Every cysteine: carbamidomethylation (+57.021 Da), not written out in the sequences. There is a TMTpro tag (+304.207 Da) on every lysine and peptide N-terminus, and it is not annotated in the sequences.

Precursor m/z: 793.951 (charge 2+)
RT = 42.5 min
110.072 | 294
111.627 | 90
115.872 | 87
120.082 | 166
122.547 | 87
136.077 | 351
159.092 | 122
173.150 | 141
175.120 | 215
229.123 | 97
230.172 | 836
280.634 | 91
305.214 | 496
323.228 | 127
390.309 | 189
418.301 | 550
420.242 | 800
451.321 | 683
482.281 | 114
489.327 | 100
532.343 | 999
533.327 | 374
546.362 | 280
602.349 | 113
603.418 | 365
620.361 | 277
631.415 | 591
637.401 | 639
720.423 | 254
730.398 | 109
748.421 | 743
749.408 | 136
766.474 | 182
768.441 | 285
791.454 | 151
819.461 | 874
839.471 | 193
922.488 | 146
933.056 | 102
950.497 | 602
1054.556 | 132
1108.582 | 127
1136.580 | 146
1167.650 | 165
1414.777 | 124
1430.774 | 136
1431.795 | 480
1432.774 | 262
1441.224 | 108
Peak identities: 451.321 [y1 +K], 637.401 [y2 +W], 768.441 [y3 +M], 839.471 [y4 +A], 1054.556 [y6 +SQ], 1167.650 [y7 +L], 420.242 [b1 +D], 533.327 [b2 +L], 620.361 [b3 +S], 748.421 [b4 +Q], 819.461 [b5 +A], 950.497 [b6 +M], 1136.580 [b7 +W], 602.349 [b3-H2O], 730.398 [b4-H2O], 720.423 [a4], 1108.582 [a7], 159.092 [imm. W], 305.214 [whole tag]
Peptide call: DLSQAMWK
Estimated probability: 99%
Modified residues: only the fixed ones
Elemental formula: C59[13C]14H117N13[15N]4O19S
Intensity explained: 48%
Organism: Mus musculus
Observed mass: 1585.887 Da

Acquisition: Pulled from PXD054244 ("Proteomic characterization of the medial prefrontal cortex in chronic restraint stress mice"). The sample was prepared from Mus musculus. Cleavage enzyme: trypsin. The peptides were measured on Orbitrap Fusion Lumos.